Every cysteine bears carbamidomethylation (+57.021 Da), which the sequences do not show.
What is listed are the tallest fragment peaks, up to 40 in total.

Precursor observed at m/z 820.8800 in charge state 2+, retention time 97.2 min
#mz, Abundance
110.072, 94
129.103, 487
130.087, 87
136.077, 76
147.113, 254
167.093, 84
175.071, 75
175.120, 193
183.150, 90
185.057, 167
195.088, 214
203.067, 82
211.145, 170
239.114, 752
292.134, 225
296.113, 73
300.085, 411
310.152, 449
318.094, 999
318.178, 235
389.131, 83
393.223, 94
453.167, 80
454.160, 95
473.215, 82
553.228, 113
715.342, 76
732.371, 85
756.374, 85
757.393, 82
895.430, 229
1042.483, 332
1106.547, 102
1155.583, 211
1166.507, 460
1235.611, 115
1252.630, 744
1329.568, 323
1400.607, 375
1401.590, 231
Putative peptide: DSDAPLFYREEGNK [99%]
Calculated mass: 1639.7478 Da | Precursor mass error: -1.4 ppm | Matched intensity: 51% | Cleavages seen: 8 of 13 | Protein: Protein-lysine N-methyltransferase SMYD4 (SMYD4, Q8IYR2) | Precursor neutral mass: 1639.745 Da | Order not fixed by the main ion series: D1-S2, L6-F7, R9-E11, G12-N13
Annotation: 129.103: y1-H2O, 130.087: y1-NH3, 136.077: immonium Y, 147.113: y1, 175.071: a2, 183.150: int. PL-CO, 185.057: b2-H2O, 203.067: b2, 211.145: int. PL, 300.085: b3-H2O, 318.094: b3, 318.178: y3, 389.131: b4, 715.342: y6-NH3, 732.371: y6, 895.430: y7, 1155.583: y9, 1235.611: y10-NH3, 1252.630: y10

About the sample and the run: Material from Homo sapiens was analysed. Conditions of this sample: strain: HEK293T; material: cells; method: Q Exactive, data-dependent MS/MS. Proteins were proteolysed with trypsin. Precursor fragmentation: HCD.